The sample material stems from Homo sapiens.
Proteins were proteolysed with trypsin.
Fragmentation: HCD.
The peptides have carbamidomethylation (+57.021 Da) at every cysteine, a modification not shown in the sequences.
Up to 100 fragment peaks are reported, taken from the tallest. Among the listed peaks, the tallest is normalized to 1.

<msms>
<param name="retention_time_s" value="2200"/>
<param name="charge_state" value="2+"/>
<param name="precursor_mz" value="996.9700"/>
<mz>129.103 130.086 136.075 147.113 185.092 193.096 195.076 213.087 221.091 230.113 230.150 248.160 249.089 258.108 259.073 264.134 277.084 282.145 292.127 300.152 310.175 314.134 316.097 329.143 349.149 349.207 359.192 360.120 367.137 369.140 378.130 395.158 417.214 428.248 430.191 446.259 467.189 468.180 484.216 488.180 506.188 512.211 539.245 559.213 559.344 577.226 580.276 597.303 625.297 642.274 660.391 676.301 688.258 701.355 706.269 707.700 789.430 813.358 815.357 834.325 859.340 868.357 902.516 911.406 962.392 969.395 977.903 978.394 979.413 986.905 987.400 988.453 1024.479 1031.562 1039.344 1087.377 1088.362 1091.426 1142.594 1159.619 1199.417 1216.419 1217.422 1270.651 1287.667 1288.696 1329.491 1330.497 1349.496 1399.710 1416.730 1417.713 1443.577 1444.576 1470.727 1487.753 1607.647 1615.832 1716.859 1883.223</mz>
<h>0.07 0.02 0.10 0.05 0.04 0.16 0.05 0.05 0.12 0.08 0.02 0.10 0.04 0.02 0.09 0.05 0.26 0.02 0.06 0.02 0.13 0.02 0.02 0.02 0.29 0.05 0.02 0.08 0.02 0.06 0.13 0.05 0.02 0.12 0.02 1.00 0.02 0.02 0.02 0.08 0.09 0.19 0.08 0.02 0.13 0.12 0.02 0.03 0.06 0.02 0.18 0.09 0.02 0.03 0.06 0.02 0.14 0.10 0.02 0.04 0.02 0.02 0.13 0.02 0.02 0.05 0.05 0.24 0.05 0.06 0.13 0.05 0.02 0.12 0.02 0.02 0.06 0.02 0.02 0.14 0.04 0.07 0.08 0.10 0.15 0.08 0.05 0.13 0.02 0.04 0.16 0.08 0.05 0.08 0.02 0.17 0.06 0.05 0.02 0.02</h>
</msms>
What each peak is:
y4	446.259
b2	277.084
y6	660.391
y13	1487.753
y12	1416.730
y11	1287.667
y10	1159.619
y7	789.430
y8	902.516
y5	559.344
b3	378.130
y4-H2O	428.248
y9	1031.562
b5	577.226
y11-NH3	1270.651
y2	248.160
b4	506.188
b2-H2O	259.073
b3-H2O	360.120
b4-H2O	488.180
TQ internal	230.113
y1-H2O	129.103
b6	706.269
b2-CH4SO	213.087
y3	349.207
y1	147.113
precursor-NH3(2+)	988.453
b7	834.325
a2	249.089
y2-H2O	230.150
b8	962.392
y15	1716.859
b9	1091.426
PTT-H2O internal	282.145
b3-CH4SO	314.134
b5-H2O	559.213
b6-CH4SO	642.274
b6-H2O	688.258
y10-NH3	1142.594
y13-NH3	1470.727
EQ internal	258.108
QAE internal	329.143
y1-NH3	130.086
ETQA internal	430.191
PTT internal	300.152
Putative peptide: M[Oxidation]ETQAEQQELETLPTTK (prob. 99%)
Chemical formula: C82H137N21O34S
Mass error: -5.2 ppm
Intensity explained: 55%
From protein: Beta-crystallin A3 (CRYBA1, P05813)
Protein's organism: Homo sapiens
Neutral mass: 1991.925 Da
Residues the ladder does not order: M1-E2